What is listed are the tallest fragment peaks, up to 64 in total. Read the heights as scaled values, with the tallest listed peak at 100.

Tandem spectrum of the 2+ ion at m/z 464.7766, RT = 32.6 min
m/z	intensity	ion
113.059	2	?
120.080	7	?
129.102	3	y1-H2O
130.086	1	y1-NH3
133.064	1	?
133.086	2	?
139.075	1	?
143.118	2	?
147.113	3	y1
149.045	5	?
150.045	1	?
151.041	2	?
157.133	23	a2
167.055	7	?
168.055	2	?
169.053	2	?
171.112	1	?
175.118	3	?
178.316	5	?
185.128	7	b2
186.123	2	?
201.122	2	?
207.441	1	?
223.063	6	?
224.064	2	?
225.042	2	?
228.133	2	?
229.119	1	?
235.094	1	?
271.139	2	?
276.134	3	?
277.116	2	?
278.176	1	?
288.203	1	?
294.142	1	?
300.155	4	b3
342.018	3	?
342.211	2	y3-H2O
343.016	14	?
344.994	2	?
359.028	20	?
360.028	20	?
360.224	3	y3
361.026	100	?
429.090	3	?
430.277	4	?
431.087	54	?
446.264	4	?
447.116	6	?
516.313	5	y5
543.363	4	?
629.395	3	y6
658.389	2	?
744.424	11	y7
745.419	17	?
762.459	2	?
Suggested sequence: ALDLGVNVK (98%)
Modified residues: none
Chemical formula: C41H73N11O13
Precursor mass error: -0.3 ppm
Backbone bonds with an ion: 5 of 8
Residues whose order the peaks leave open: A1-L2, G5-V6, N7-V8

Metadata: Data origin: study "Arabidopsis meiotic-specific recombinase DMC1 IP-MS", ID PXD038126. The sample originates from Arabidopsis thaliana. The sample: treatment: anti-FLAG immunoprecipitation. Protease used: trypsin. Peptides were fragmented with HCD and the spectra were recorded on Orbitrap Fusion Lumos.